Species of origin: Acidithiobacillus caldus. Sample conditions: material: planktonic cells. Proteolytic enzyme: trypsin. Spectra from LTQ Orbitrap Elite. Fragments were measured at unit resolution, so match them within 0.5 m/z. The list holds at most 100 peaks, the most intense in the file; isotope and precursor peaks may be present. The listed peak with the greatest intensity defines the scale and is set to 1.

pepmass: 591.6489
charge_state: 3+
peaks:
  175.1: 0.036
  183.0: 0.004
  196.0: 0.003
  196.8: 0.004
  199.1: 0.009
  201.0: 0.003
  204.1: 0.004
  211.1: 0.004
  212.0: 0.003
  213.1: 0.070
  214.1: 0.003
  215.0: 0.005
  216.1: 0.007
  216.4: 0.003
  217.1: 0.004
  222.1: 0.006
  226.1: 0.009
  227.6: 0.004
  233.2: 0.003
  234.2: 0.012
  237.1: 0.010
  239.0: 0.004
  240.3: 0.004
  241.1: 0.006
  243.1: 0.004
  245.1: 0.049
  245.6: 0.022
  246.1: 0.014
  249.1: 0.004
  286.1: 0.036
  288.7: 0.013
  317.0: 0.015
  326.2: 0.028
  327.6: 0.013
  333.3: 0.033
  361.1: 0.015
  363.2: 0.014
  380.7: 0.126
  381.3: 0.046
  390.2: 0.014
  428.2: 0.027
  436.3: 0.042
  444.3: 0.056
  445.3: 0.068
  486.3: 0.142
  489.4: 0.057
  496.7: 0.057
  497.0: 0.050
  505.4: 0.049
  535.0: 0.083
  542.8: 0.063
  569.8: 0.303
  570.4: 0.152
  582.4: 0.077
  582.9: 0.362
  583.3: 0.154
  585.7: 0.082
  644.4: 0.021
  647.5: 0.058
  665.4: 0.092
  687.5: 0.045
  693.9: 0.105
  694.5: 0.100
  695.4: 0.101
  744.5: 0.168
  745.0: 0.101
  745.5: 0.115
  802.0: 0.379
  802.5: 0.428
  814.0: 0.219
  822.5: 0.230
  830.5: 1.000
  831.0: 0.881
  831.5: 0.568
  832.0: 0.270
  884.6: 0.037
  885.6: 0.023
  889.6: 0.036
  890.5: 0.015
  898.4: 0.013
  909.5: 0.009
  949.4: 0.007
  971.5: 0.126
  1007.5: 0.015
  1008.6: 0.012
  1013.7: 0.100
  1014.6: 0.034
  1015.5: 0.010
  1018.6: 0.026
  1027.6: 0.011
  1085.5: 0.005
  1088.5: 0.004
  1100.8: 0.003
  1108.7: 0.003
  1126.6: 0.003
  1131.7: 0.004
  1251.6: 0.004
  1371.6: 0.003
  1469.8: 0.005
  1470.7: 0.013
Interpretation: IGDTVRIEEC(+57.02)RPLSK
Assignment confidence: secure, 99%
Could also be: n/a
Mods: carbamidomethylation on C10
Molecular formula: C74H129N23O25S
Error: -0.1 ppm
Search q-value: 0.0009
Protein match: Small ribosomal subunit protein uS17 (rpsQ, A0A1E7YQQ1)
Location: 57-71
Organism: Acidithiobacillus caldus
Precursor neutral mass: 1771.925 Da
Stretches of unproven order: R6-I7, C10-R11, P12-S14
Fragment annotation: 444.3 [y4]; 380.7 [y6²⁺]; 889.6 [y7]; 445.3 [y7²⁺]; 1018.6 [y8]; 644.4 [y10²⁺]; 693.9 [y11²⁺]; 744.5 [y12²⁺]; 496.7 [y12³⁺]; 802.0 [y13²⁺]; 535.0 [y13³⁺]; 830.5 [y14²⁺]; 286.1 [b3]; 486.3 [b5]; 884.6 [b8]; 1013.7 [b9]; 665.4 [b11²⁺]; 814.0 [b14²⁺]; 582.4 [y5-H2O]; 583.3 [y5-NH3]; 436.3 [y7-H2O²⁺]; 585.7 [parent-H2O³⁺]; 885.6 [b8+i]; 890.5 [y7+i]; 1014.6 [b9+i]